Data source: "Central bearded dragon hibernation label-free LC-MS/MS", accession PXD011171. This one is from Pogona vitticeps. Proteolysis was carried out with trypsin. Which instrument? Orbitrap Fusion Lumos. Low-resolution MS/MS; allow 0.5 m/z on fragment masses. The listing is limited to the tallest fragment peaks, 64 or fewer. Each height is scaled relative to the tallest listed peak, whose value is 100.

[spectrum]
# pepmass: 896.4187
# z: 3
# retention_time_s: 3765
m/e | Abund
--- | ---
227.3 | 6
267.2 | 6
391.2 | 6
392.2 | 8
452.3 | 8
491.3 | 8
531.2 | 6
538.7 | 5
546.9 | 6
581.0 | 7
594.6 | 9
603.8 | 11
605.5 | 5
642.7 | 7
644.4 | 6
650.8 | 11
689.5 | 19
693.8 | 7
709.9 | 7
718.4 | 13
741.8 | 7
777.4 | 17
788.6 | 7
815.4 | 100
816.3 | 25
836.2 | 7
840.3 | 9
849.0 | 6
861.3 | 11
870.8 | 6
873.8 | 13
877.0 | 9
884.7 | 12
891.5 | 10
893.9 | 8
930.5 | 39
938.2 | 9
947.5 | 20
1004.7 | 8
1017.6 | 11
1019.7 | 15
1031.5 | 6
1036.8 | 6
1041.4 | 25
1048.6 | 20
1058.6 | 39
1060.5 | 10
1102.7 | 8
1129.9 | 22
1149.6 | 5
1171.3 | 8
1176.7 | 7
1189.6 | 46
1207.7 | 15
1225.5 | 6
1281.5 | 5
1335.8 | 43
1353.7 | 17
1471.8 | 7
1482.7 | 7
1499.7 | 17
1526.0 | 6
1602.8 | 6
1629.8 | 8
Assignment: SFRILAQMTGTEYMQDPDEDALR - 99%
Formula: C114H179N31O40S2; Explained intensity: 47%; Bonds covered: 10 of 22; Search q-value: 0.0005; Source protein: LIM domain-binding protein 3 isoform X1 (LDB3, A0A6J0ULN4); Protein positions: 287-309; Observed mass: 2686.234 Da; Stretches of unproven order: S1-R3, I4-M8, G10-T11, D18-R23
Fragment annotation:
* 718.4 = y(6)
* 815.4 = y(7)
* 930.5 = y(8)
* 1058.6 = y(9)
* 1189.6 = y(10)
* 391.2 = b(3)
* 947.5 = b(8)
* 1048.6 = b(9)
* 603.8 = b(11)^2+
* 1335.8 = b(12)
* 1629.8 = b(14)
* 1041.4 = y(9)-17
* 788.6 = a(7)
* 816.3 = y(7) isotope